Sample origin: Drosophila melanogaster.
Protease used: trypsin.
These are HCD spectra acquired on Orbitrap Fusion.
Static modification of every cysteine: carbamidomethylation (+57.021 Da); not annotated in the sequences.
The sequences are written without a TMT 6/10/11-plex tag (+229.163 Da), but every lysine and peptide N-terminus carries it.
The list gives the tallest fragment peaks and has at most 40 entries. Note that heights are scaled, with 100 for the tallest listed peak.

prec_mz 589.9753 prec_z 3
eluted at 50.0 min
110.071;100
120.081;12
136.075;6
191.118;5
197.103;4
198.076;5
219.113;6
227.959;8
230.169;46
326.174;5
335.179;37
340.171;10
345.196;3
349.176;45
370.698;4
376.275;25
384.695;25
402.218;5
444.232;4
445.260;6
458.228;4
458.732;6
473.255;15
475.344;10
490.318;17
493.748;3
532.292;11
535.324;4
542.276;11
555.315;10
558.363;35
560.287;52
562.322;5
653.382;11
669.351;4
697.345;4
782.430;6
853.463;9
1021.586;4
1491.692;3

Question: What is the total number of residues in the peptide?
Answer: Residue count: 12.

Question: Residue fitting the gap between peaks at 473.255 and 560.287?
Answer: They sit 87.032 apart, and that matches serine (S) (residue mass 87.032).

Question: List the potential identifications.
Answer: {"DGASHAFAQ(deam)YNK": 0.99}

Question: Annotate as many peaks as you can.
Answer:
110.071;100 [imm. H]
120.081;12 [imm. F]
136.075;6 [imm. Y]
191.118;5 [AF-CO internal]
197.103;4 [?]
198.076;5 [?]
219.113;6 [AF internal]
227.959;8 [?]
230.169;46 [cleaved tag]
326.174;5 [?]
335.179;37 [?]
340.171;10 [b5-H2O^2+]
345.196;3 [b1]
349.176;45 [b5^2+]
370.698;4 [?]
376.275;25 [y1]
384.695;25 [b6^2+]
402.218;5 [b2]
444.232;4 [?]
445.260;6 [a3]
458.228;4 [b7^2+]
458.732;6 [?]
473.255;15 [b3]
475.344;10 [?]
490.318;17 [y2]
493.748;3 [b8^2+]
532.292;11 [a4]
535.324;4 [?]
542.276;11 [b4-H2O]
555.315;10 [?]
558.363;35 [?]
560.287;52 [b4]
562.322;5 [?]
653.382;11 [y3]
669.351;4 [a5]
697.345;4 [b5]
782.430;6 [y4]
853.463;9 [y5]
1021.586;4 [?]
1491.692;3 [?]

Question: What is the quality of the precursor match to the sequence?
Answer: Calc. m/z 589.9737, error +2.7 ppm.

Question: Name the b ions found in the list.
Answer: b1, b2, b3, b4, b5, b6, b7 and b8.

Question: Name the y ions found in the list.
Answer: y1, y2, y3, y4 and y5.